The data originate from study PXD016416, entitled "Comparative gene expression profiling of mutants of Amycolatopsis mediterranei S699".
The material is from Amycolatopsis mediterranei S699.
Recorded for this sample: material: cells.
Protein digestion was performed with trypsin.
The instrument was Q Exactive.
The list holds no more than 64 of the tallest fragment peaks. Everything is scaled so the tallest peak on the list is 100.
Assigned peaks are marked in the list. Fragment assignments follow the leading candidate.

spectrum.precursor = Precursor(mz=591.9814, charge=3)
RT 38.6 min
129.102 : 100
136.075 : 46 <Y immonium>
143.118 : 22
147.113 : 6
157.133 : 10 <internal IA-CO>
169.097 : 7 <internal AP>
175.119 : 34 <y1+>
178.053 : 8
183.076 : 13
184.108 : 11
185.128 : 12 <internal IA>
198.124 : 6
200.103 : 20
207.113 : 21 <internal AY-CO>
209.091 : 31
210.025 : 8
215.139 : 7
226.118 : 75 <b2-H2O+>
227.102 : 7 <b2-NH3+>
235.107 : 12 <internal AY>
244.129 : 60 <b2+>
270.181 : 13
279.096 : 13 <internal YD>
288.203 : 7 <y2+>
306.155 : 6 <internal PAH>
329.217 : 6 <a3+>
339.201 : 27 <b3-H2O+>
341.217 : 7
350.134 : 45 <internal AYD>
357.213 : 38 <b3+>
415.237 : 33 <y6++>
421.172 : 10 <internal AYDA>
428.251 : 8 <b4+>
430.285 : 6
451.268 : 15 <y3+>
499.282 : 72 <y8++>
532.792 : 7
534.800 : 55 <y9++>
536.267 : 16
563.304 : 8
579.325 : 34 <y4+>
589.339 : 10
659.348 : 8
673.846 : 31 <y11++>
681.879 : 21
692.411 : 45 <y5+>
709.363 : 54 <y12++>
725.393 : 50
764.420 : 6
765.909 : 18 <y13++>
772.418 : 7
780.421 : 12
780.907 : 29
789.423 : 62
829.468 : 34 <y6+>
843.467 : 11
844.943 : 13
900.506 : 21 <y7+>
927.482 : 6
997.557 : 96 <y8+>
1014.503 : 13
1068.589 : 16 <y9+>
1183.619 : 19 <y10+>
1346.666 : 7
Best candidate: DKIAYDAPAHLQYLR, 99%
Molecular formula: C81H124N22O23; Calculated mass: 1772.9210 Da; Share of listed intensity explained: 64%; Bonds covered: 13 of 14; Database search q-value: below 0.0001; From protein: Prealbumin-like fold domain-containing protein (RAM_41670, A0A9R0P5Q8); Location: 149-163; Neutral mass: 1772.922 Da; Order not fixed by the main ion series: D1-K2